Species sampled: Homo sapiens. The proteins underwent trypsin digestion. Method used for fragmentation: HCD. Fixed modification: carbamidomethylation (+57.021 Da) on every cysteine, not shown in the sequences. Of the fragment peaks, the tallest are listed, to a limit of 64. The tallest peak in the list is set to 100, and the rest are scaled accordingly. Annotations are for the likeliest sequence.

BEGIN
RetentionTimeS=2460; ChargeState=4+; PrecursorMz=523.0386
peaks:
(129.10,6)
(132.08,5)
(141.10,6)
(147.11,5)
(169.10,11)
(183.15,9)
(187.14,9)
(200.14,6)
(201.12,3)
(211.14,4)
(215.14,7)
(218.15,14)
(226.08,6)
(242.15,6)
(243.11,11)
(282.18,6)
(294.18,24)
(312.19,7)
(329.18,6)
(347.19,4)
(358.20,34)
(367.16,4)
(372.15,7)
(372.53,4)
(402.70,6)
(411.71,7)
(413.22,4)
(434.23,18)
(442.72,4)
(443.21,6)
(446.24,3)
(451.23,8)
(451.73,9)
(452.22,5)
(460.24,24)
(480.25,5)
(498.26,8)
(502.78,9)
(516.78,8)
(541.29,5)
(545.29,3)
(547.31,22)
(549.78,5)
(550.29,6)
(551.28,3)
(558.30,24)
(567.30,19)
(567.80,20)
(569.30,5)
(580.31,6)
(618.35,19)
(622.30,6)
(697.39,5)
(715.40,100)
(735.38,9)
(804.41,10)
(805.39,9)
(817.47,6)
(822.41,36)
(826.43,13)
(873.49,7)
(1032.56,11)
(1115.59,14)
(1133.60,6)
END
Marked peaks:
m/z 147.11: y1
m/z 218.15: y2
m/z 347.19: y3
m/z 434.23: y4
m/z 547.31: y5
m/z 618.35: y6
m/z 715.40: y7
m/z 358.20: y7++
m/z 243.11: b2
m/z 372.15: b3
m/z 622.30: b5
m/z 735.38: b6
m/z 822.41: b7
m/z 411.71: b7++
m/z 460.24: b8++
m/z 1032.56: b9
m/z 516.78: b9++
m/z 1133.60: b10
m/z 567.30: b10++
m/z 129.10: y1-H2O
m/z 200.14: y2-H2O
m/z 201.12: y2-NH3
m/z 329.18: y3-H2O
m/z 697.39: y7-H2O
m/z 826.43: y8-NH3
m/z 413.22: y8-H2O++
m/z 226.08: b2-NH3
m/z 804.41: b7-H2O
m/z 805.39: b7-NH3
m/z 402.70: b7-H2O++
m/z 451.23: b8-H2O++
m/z 1115.59: b10-H2O
m/z 558.30: b10-H2O++
m/z 141.10: PA-CO internal
m/z 169.10: PA internal
m/z 183.15: PI-CO internal
m/z 187.14: IT-CO internal
m/z 211.14: PI internal
m/z 215.14: IT internal
m/z 242.15: LQ internal
m/z 282.18: PAL internal
m/z 294.18: PIT-H2O internal
m/z 312.19: PIT internal
m/z 498.26: PALSE internal
m/z 569.30: PALSEA internal
m/z 451.73: b8-H2O++ iso1
m/z 567.80: b10++ iso1
Best hit: NQEIHLSPITLQPALSEAK - firm, 99%
Precursor error: +1.8 ppm; Intensity explained: 88%; Taxon: Homo sapiens